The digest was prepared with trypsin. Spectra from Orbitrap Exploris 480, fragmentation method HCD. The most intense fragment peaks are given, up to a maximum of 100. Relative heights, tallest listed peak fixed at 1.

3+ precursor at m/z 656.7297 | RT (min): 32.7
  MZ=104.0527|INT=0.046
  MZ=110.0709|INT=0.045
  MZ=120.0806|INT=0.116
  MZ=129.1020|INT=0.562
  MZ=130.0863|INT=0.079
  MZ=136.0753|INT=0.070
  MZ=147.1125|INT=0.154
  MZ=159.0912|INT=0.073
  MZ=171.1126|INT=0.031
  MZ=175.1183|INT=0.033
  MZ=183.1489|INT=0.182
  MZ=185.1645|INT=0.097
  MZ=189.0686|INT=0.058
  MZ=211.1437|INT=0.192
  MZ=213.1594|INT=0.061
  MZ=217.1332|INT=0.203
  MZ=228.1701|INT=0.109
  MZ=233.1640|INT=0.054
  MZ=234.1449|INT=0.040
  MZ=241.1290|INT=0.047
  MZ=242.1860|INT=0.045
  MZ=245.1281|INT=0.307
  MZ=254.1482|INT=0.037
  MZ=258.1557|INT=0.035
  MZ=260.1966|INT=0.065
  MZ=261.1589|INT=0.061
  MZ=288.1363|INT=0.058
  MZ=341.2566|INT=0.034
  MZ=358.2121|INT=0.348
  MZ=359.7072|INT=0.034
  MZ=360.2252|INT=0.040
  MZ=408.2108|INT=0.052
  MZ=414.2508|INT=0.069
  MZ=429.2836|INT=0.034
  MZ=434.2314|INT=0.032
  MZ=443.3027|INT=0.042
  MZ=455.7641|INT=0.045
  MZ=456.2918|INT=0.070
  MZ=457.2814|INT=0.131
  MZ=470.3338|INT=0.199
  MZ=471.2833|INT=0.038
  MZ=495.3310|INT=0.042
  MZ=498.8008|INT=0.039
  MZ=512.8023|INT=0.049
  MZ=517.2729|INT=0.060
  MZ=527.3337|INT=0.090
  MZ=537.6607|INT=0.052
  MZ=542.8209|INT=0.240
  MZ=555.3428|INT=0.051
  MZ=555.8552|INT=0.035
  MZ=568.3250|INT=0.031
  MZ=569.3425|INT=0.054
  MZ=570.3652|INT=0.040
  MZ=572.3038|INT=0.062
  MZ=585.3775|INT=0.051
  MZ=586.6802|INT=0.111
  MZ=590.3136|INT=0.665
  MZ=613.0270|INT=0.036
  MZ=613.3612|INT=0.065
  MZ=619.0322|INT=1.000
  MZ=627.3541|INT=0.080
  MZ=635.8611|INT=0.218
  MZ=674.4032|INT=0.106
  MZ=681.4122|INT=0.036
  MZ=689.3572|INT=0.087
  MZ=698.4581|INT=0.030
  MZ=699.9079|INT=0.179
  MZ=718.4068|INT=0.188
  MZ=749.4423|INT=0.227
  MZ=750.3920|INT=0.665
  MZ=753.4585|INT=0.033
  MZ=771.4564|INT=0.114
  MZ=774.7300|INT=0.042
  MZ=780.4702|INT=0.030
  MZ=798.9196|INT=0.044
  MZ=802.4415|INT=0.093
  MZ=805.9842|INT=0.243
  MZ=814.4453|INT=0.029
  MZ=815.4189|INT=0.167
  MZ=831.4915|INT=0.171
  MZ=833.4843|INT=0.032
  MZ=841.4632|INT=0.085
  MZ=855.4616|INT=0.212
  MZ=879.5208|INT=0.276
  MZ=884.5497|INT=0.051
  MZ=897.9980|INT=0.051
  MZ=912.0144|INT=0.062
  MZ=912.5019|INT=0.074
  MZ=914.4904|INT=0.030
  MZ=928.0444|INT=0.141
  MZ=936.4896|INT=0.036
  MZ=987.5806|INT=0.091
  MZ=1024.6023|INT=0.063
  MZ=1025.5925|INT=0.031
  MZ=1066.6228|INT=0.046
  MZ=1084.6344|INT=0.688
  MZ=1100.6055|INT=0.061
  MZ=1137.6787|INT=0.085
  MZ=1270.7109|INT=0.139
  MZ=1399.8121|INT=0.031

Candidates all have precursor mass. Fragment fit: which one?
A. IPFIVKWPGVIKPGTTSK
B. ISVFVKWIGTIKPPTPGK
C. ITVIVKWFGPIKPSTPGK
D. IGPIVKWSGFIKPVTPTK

A fits best. Matching b and y ions: 22 for A, 2 for B, 4 for C and 3 for D.

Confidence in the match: 99%
Peak annotations: 147.1125 -> y1; 234.1449 -> y2; 590.3136 -> y6; 718.4068 -> y7; 359.7072 -> y7^2; 831.4915 -> y8; 987.5806 -> y10; 1084.6344 -> y11; 542.8209 -> y11^2; 1270.7109 -> y12; 635.8611 -> y12^2; 699.9079 -> y13^2; 749.4423 -> y14^2; 805.9842 -> y15^2; 537.6607 -> y15^3; 879.5208 -> y16^2; 586.6802 -> y16^3; 928.0444 -> y17^2; 619.0322 -> y17^3; 211.1437 -> b2; 358.2121 -> b3; 570.3652 -> b5; 698.4581 -> b6; 1137.6787 -> b10; 569.3425 -> b10^2; 129.1020 -> y1-H2O; 130.0863 -> y1-NH3; 572.3038 -> y6-H2O; 1066.6228 -> y11-H2O; 183.1489 -> a2; 217.1332 -> PF-CO internal; 228.1701 -> VK internal; 233.1640 -> FI-CO internal; 242.1860 -> IK internal; 245.1281 -> PF internal; 254.1482 -> PGV internal; 261.1589 -> FI internal; 341.2566 -> IVK internal; 360.2252 -> FIV internal; 414.2508 -> VKW internal; 457.2814 -> PFIV internal; 495.3310 -> PGVIK internal; 527.3337 -> IVKW internal; 585.3775 -> PFIVK internal; 771.4564 -> PFIVKW internal; 120.0806 -> imm F; 159.0912 -> imm W
Probably mixed in: LVANLLTAAGVDR (2+), giving 175.1183 -> y1; 213.1594 -> b2; 517.2729 -> y5; 689.3572 -> y7; 802.4415 -> y8; 1100.6055 -> y11